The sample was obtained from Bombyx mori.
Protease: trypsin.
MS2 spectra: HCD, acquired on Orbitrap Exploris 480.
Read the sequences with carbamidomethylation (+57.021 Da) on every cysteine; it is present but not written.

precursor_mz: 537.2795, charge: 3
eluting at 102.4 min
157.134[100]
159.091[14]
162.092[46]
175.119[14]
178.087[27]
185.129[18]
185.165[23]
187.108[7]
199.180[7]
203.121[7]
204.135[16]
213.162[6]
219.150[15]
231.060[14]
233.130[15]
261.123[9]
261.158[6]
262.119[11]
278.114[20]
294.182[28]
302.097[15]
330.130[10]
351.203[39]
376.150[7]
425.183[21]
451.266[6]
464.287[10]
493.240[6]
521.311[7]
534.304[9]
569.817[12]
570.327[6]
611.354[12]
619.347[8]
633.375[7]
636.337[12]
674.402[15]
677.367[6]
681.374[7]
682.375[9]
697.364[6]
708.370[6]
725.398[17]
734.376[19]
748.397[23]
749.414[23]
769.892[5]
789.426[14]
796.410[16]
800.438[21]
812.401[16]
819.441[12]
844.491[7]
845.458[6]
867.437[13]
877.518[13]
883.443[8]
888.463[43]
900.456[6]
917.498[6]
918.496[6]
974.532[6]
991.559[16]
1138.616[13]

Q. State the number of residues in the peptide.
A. 14 residues long.

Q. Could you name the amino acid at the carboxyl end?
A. The residue is lysine (K).

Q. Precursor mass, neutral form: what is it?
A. 1608.817 Da [(m/z − 1.00728) × 3].

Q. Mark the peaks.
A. 204.14 y3++ | 261.16 y4++ | 294.18 y2 | 521.31 y4 | 569.82 y9++ | 619.35 y10++ | 636.34 y5 | 734.38 y12++ | 749.41 y6 | 769.89 y13++ | 877.52 y7 | 974.53 y8-NH3 | 991.56 y8 | 1138.62 y9

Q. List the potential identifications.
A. AADDVFNKIDNIFK (confidence 0.99)
Apparently also in the isolation window: AIYNFIFGK (2+, m/z 536.80): 185.13 b2 | 351.20 y3 | 464.29 y4 | 611.35 y5 | 725.40 y6 | 888.46 y7